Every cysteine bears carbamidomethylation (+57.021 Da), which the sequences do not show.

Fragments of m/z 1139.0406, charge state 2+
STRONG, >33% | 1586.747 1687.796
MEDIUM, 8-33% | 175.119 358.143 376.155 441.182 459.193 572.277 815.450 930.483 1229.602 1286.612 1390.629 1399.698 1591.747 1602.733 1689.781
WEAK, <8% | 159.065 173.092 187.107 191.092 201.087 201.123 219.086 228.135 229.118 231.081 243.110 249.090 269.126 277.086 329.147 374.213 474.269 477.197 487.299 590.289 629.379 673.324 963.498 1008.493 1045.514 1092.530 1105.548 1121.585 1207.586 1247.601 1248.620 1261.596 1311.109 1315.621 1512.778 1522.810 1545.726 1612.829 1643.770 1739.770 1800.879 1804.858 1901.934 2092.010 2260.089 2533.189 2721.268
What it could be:
* EVM[Oxidation]TITPVETDDDWAALAQR (near certain, 99%)
Modifications: oxidation on M3 | Molecular formula: C97H153N25O36S | Precursor error: +1.6 ppm | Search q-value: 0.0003 | Source protein: DUF885 domain-containing protein (SRIMR7_37235, A0ABY3ZEA7) | Order not shown by the fragments: E1-V2, P7-V8, T10-D11, A18-Q19
Fragment annotation: 175.12 = y1, 201.12 = a2, 229.12 = b2, 231.08 = internal M[Oxidation]T-H2O, 249.09 = internal M[Oxidation]T, 358.14 = b3-H2O, 374.21 = y3, 376.16 = b3, 459.19 = b4-H2O, 477.20 = b4, 487.30 = y4, 572.28 = b5-H2O, 590.29 = b5, 629.38 = y6, 673.32 = b6-H2O, 815.45 = y7, 930.48 = y8, 1045.51 = y9, 1261.60 = y11, 1390.63 = y12, 1586.75 = y14, 1687.80 = y15, 1800.88 = y16, 1901.93 = y17

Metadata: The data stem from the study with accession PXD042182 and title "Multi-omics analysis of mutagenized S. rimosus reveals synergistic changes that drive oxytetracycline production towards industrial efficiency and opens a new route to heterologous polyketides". Sampled organism(s): Streptomyces rimosus subsp. rimosus. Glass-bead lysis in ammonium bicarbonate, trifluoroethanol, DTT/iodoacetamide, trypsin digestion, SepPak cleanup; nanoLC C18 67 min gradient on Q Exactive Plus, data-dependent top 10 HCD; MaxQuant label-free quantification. Sample details: material: cells. Protease used: trypsin. Charge deconvolution was applied to those fragments whose charge was readable.